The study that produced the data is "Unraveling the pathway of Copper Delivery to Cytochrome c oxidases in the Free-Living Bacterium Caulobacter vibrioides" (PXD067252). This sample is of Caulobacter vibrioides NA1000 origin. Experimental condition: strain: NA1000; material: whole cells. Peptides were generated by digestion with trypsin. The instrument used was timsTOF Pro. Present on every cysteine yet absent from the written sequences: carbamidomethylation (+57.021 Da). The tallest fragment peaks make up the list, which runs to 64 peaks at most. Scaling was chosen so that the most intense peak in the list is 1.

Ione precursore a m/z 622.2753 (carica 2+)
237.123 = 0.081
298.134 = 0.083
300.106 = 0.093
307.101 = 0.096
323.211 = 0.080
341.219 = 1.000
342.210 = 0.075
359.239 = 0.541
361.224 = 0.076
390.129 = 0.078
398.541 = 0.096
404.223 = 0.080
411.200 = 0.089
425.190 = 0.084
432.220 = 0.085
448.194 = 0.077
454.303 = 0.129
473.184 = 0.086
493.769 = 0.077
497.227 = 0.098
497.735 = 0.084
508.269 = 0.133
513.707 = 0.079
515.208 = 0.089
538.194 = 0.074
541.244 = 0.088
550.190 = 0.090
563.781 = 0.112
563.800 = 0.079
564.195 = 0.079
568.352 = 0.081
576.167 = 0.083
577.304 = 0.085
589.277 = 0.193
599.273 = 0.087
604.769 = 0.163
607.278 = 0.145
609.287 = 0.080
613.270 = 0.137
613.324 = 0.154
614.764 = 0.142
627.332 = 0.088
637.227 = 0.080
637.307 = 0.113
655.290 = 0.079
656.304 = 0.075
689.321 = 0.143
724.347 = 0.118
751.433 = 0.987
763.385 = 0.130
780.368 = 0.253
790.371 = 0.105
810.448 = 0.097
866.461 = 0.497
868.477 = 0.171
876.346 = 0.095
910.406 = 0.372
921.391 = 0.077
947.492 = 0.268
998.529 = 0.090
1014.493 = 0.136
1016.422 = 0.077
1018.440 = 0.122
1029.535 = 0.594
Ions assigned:
- y3+ +WFR, 508.269
- y4+ +E, 637.307
- y5+ +S, 724.347
- y7+ +EG, 910.406
- p-H2O++, 613.270
Interpretation: VSM(+15.99)EGSEWFR, probability 0.90
Mods: oxidation on M3
Elemental formula: C54H78N14O18S
Monoisotopic mass: 1242.5339 Da
Precursor error: +1.7 ppm
Backbone bonds with an ion: 4 of 9
Protein: DEAD-box RNA helicase-like protein (CCNA_01546, A0A0H3C896)
Taxon: Caulobacter vibrioides
Precursor neutral mass: 1242.536 Da
Residues whose order the peaks leave open: V1-M3, E4-G5, W8-R10
Further peaks fit a co-eluting peptide: LTYDPEALPPK/2 at m/z 622.33, with y3+ 341.219, y4+ 454.303, y7+ 751.433, y8+ 866.461